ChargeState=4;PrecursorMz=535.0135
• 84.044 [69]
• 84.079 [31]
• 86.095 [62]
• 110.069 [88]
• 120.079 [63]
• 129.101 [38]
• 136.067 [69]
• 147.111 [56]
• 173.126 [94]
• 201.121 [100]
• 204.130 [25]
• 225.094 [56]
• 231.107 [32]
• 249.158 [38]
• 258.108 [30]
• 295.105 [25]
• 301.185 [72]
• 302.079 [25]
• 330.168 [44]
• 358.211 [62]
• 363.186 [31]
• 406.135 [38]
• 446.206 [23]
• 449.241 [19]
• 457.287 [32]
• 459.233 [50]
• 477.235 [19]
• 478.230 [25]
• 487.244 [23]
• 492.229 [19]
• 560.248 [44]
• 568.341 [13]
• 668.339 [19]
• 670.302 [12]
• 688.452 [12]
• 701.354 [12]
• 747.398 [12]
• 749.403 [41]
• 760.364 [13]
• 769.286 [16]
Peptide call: TVEFM(ox)AAEGVSHLYEVGPGK
How sure: 0.90
Modifications: oxidation on M5 | Chemical formula: C95H145N23O31S | Calculated monoisotopic mass: 2136.0198 Da | Share of listed intensity explained: 68% | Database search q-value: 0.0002 | Neutral mass: 2136.025 Da | Residues the ladder does not order: T1-V2, M5-L13, Y14-E15
What each peak is: 84.044 [E-H2O immonium]; 84.079 [K-NH3 immonium]; 86.095 [L/I immonium]; 110.069 [H immonium]; 120.079 [F immonium]; 129.101 [y1-H2O]; 147.111 [y1]; 173.126 [a2]; 201.121 [b2]; 204.130 [y2]; 225.094 [internal-SH]; 258.108 [internal-AEG]; 301.185 [y3]; 330.168 [b3]; 358.211 [y4]; 449.241 [a4]; 457.287 [y5]; 459.233 [b4-H2O]; 477.235 [b4]; 749.403 [y7]

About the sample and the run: Phosphopeptide enrichment by HAMMOC (hydroxy acid-modified metal oxide chromatography) followed by LC-MS/MS; some runs analyse a precipitate fraction. Cleavage enzyme: trypsin.